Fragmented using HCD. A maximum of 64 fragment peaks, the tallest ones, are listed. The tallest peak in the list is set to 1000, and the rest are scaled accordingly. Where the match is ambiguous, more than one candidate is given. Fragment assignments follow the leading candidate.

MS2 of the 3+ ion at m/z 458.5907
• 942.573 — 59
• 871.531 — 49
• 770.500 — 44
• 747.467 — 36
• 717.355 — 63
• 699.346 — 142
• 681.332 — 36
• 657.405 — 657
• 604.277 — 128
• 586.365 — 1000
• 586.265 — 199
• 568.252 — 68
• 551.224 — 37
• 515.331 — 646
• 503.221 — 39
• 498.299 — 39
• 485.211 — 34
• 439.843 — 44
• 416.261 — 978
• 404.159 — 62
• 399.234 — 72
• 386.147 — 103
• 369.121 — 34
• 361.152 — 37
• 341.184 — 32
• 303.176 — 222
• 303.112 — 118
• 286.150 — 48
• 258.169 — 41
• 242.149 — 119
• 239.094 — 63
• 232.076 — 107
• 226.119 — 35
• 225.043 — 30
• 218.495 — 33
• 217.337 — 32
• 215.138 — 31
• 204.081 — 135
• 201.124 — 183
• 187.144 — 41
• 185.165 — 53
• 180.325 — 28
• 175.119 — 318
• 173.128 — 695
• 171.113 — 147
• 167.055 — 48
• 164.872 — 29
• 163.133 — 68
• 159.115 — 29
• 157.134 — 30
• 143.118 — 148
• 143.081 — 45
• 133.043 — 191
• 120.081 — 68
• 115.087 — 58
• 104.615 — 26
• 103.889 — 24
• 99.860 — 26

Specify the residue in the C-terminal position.
That is arginine (R).

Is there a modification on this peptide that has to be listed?
Yes, it bears carbamidomethylation on C3.

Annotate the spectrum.
175.119	y1
303.176	y2
416.261	y3
515.331	y4
258.169	y4^2
586.365	y5
657.405	y6
770.500	y7
871.531	y8
942.573	y9
201.124	b2
361.152	b3
503.221	b5
604.277	b6
717.355	b7
286.150	y2-17
399.234	y3-17
498.299	y4-17
485.211	b5-18
586.265	b6-18
699.346	b7-18
173.128	a2
115.087	int AA-28
143.081	int AA
143.118	int AV-28
171.113	int AV
187.144	int TL-28
204.081	int C[Carbamidomethyl]A-28
215.138	int TL
232.076	int C[Carbamidomethyl]A
242.149	int LQ
303.112	int C[Carbamidomethyl]AA
404.159	int C[Carbamidomethyl]AAT
133.043	immonium C(cam)

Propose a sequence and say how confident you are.
SLC[Carbamidomethyl]AATLAAVLQR (prob. 0.99)